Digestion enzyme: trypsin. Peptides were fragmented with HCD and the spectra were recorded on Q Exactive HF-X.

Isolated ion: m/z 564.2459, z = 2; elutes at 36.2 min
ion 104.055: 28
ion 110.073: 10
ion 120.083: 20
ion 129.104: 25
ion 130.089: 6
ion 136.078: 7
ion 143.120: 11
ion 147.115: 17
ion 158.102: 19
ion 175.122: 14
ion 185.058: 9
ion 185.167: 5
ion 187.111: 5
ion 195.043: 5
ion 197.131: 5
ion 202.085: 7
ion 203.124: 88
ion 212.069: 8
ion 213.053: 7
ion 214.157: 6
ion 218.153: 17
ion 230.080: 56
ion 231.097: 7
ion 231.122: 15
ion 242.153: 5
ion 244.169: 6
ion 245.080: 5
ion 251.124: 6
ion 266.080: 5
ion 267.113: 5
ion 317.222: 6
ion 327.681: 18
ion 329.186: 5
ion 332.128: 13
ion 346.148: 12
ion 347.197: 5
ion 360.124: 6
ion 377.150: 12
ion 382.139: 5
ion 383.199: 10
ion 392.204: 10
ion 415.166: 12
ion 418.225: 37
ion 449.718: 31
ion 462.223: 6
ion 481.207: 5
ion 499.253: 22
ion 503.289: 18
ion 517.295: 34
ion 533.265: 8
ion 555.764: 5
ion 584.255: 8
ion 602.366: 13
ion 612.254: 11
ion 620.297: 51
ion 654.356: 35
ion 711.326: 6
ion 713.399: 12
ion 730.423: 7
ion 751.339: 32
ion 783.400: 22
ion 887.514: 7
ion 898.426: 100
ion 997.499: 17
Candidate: DNFMSADEAK
Certainty: 99%
Molecular formula: C46H70N12O19S; Theoretical neutral mass: 1126.4601 Da; Share of listed intensity explained: 31%; Cleavages seen: 8 of 9; Species: Carnobacterium maltaromaticum; Measured neutral mass: 1126.477 Da; Residues whose order the peaks leave open: D1-N2
Identified fragments:
ion	m/z
imm M	104.06
imm F	120.08
y1-18	129.10
y1-17	130.09
y1	147.12
a2	202.09
b2-18	212.07
b2-17	213.05
y2	218.15
b2	230.08
y3-18	329.19
y3	347.20
b3-17	360.12
b3	377.15
y4	462.22
y5	533.27
y6	620.30
y7	751.34
Further peaks fit a co-eluting peptide: MVDEHVGWR (2+, m/z 564.77): y1 175.12, b3 346.15, y3 418.23, y4 517.30, b5 612.25, y5 654.36, b6 711.33, y6 783.40, y7 898.43, y8 997.50